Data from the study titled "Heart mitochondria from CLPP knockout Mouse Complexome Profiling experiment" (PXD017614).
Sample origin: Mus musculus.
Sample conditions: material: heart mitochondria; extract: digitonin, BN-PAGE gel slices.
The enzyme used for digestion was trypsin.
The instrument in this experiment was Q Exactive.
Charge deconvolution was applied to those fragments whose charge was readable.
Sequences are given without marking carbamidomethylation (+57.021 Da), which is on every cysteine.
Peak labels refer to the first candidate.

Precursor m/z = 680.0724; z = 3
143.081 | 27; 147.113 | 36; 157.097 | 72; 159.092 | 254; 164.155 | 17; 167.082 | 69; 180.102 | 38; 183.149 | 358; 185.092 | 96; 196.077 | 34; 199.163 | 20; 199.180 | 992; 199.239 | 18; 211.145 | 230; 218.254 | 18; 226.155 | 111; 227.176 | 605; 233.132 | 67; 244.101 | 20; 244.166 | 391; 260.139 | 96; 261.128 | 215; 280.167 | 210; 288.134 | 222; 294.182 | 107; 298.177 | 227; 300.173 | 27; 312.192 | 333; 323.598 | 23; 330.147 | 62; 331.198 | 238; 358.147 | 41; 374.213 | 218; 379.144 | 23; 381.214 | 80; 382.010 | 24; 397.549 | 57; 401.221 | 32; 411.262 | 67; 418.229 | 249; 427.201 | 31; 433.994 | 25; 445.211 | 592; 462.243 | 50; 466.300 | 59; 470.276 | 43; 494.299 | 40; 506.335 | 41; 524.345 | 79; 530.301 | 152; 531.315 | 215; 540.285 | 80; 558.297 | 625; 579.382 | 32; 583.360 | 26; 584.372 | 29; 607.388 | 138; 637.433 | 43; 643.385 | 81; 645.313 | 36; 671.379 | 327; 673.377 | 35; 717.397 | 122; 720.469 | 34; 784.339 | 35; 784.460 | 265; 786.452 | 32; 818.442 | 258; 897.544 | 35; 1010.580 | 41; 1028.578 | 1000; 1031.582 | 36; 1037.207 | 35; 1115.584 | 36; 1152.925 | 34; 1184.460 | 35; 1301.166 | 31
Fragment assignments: 147.11: y1 | 244.17: y2 | 331.20: y3 | 418.23: y4 | 531.32: y5 | 717.40: y6 | 818.44: y7 | 1028.58: y9 | 227.18: b2 | 524.35: b5 | 637.43: b6 | 784.46: b7 | 897.54: b8 | 226.16: y2-H2O | 157.10: y3-H2O^2 | 1010.58: y9-H2O | 506.34: b5-H2O | 720.47: b7-CH4SO | 199.18: a2 | 167.08: PS-H2O internal | 183.15: LP-CO internal | 185.09: PS internal | 211.15: LP internal | 233.13: LM(+15.99)-CO internal | 260.14: TW-CO internal | 261.13: LM(+15.99) internal | 280.17: LPS-H2O internal | 288.13: TW internal | 294.18: PLT-H2O internal | 298.18: LPS internal | 300.17: WL internal | 312.19: PLT internal | 374.21: LM(+15.99)L internal | 401.22: LTW internal | 411.26: ILPS internal | 445.21: PSLM(+15.99) internal | 558.30: PSLM(+15.99)L internal | 671.38: PSLM(+15.99)LL internal | 159.09: immonium W
Assignment: IILPSLM(+15.99)LLPLTWLSSPK (confidence 0.99)
Mass error: +0.3 ppm | Backbone bonds with an ion: 13 of 17 | Measured neutral mass: 2037.195 Da | Residues whose order the peaks leave open: L3-S5, P10-L11